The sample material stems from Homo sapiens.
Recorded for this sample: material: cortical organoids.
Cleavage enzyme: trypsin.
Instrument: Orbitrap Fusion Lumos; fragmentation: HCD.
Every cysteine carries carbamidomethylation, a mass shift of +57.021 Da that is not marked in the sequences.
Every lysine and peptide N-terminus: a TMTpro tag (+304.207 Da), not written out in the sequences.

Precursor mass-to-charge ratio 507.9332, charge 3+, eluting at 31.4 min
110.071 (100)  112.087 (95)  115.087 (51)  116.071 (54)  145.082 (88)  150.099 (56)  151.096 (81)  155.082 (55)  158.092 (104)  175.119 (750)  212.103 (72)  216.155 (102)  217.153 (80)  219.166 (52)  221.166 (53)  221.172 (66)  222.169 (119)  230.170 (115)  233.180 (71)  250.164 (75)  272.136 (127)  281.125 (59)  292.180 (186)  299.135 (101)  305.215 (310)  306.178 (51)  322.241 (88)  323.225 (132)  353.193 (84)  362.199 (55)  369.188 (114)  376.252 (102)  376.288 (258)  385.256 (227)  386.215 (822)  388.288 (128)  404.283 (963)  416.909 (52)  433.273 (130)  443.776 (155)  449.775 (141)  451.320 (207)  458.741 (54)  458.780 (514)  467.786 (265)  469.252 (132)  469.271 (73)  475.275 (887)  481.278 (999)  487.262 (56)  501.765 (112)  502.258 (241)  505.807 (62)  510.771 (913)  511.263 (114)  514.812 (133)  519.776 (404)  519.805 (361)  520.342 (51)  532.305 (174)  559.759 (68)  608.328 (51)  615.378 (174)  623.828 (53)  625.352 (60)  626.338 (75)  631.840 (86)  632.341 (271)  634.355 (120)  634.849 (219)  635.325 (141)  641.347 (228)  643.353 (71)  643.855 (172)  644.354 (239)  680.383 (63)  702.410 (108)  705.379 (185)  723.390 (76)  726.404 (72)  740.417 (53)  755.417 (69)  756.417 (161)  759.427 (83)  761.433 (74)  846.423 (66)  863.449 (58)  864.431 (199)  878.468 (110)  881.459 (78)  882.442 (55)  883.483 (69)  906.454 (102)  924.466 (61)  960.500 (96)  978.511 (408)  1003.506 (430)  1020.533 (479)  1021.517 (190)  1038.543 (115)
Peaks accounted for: 175.119 = y1 +R | 145.082 = y2++ +N | 386.215 = y3 +P | 487.262 = y4 +T | 740.417 = y6 +PR | 559.759 = y10++ | 404.283 = b1 +V | 615.378 = b4 +PGG | 158.092 = y1-NH3 | 272.136 = y2-NH3 | 369.188 = y3-NH3 | 469.252 = y4-H2O | 625.352 = y5-H2O | 626.338 = y5-NH3 | 723.390 = y6-NH3 | 362.199 = y6-NH3++ | 1020.533 = y10-H3PO4 | 510.771 = y10-H3PO4++ | 519.805 = b8-H3PO4++ | 376.288 = a1 | 475.275 = precursor-H3PO4+++ | 502.258 = precursor-NH3+++ | 212.103 = PGG internal | 112.087 = R-NH3 immonium | 305.215 = cleaved tag
Peptide candidates:
1. VPGGS[+79.9663]PRTPNR (likely)
2. VPGGSPRT[+79.9663]PNR (long shot)
The fragments leave the site open.
From protein: Cytoplasmic dynein 1 light intermediate chain 1 (DYNC1LI1, Q9Y6G9) | Organism: Homo sapiens | Observed mass: 1520.778 Da